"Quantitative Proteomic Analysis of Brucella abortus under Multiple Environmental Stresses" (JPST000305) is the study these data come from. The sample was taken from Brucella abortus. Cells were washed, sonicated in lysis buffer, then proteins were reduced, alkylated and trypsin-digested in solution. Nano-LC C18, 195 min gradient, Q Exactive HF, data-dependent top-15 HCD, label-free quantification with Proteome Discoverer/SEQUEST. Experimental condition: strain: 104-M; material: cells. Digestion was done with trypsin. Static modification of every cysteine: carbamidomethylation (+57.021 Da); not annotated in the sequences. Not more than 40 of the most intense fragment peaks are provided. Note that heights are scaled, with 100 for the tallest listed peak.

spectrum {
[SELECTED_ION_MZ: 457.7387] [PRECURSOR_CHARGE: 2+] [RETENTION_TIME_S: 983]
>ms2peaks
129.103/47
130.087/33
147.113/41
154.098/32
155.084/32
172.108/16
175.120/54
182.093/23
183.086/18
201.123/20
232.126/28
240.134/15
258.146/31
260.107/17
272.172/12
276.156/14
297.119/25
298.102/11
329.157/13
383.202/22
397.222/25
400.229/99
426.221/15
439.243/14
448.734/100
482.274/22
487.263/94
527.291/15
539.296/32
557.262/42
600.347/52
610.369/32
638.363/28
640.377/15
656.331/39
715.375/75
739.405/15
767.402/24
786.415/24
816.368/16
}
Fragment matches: [(172.108, "a2"), (175.120, "y1"), (182.093, "b2-H2O"), (201.123, "internal-LS"), (297.119, "b3-H2O"), (298.102, "b3-NH3"), (383.202, "y3-NH3"), (400.229, "y3"), (448.734, "precursor-H2O^2"), (487.263, "y4"), (600.347, "y5"), (715.375, "y6"), (786.415, "y7")]
Sequence: QADLSPQR
Assignment confidence: 99%
Close rivals: nothing close
Formula: C37H63N13O14 | Calculated mass: 913.4617 Da | Error: +1.2 ppm | Matched intensity: 48% | From protein: UDP-N-acetylglucosamine--N-acetylmuramyl-(pentapeptide) pyrophosphoryl-undecaprenol N-acetylglucosamine transferase (murG, Q57C78) | Residues: 316-323 | Precursor neutral mass: 913.463 Da